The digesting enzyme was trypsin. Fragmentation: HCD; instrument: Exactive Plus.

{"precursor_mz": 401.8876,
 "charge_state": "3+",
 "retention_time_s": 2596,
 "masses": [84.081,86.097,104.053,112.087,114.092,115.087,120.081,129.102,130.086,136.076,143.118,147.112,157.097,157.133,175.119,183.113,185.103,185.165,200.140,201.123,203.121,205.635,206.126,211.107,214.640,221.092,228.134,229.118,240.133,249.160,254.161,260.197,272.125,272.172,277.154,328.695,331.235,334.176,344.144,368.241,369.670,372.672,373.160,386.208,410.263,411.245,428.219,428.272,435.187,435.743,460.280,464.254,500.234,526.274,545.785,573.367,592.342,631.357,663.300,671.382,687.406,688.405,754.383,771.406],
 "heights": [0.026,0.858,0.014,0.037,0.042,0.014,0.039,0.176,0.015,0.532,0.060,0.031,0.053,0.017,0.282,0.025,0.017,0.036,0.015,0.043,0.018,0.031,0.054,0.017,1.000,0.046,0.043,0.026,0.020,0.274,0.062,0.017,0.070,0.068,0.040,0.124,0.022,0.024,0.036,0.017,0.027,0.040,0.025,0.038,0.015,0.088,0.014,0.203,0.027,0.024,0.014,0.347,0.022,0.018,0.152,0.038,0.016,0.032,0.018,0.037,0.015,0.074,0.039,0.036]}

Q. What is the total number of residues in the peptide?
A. The peptide has 10 residues.

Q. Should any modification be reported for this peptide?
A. No modifications to list.

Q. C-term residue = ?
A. R = arginine.

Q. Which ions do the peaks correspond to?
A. 175.119 is y1 | 428.272 is y3 | 214.640 is y3++ | 328.695 is y5++ | 771.406 is y6 | 386.208 is y6++ | 435.743 is y7++ | 464.254 is y8++ | 545.785 is y9++ | 277.154 is b2 | 334.176 is b3 | 410.263 is y3-H2O | 411.245 is y3-NH3 | 206.126 is y3-NH3++ | 526.274 is y4-NH3 | 754.383 is y6-NH3 | 249.160 is a2 | 129.102 is internal GV-CO | 157.097 is internal GV | 201.123 is internal DL-CO | 221.092 is internal YG | 229.118 is internal DL | 254.161 is internal PR | 272.125 is internal GVD | 344.144 is internal DLD | 435.187 is internal YGVD | 86.097 is imm L/I | 112.087 is imm R-NH3 | 136.076 is imm Y

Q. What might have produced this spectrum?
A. LYGVDLDPRR
Certainty: firm
Close rivals: none

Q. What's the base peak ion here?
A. That peak, m/z 214.640, is y3++: the last 3 residues (PRR), charge 2+.

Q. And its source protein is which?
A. LL-diaminopimelate aminotransferase (dapL, Q2RK33), residues 84 to 93.